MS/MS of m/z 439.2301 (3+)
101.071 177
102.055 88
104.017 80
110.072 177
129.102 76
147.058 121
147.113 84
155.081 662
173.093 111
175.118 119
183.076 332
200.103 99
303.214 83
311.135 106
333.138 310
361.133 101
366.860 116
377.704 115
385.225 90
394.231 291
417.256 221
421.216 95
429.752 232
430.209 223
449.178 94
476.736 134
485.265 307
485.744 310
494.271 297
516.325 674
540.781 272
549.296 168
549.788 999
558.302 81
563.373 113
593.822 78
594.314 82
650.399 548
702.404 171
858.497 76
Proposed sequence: EAQEAHSFIRK
Certainty: 99%
Molecular formula: C57H90N18O18 | Precursor mass error: +0.3 ppm | Bond coverage: 9 of 10 | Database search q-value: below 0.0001 | Source protein: Triosephosphate isomerase (tpiA, B2UP29) | Location: 185-195 | Measured neutral mass: 1314.668 Da | Order not shown by the fragments: F8-I9
Fragment assignments: 101.071 imm. Q, 102.055 a1+, 110.072 imm. H, 129.102 y1-H2O+, 147.113 y1+, 173.093 a2+, 183.076 b2-H2O+, 200.103 internal AQ, 303.214 y2+, 311.135 b3-H2O+, 385.225 y6-H2O++, 394.231 y6++, 429.752 y7++, 485.265 y8-H2O++, 494.271 y8++, 549.296 y9-H2O++, 549.788 y9-NH3++, 558.302 y9++, 563.373 y4+, 593.822 y10++, 650.399 y5+, 858.497 y7+

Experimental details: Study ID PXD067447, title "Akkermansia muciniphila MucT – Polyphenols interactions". Organism(s): Akkermansia muciniphila ATCC BAA-835. Recorded for this sample: strain: MucT (ATCC BAA-835); material: cells; medium: basal medium; treatment: vehicle control; time: 12 h. enzyme=trypsin. Instrument and fragmentation method: Orbitrap Exploris 480, HCD.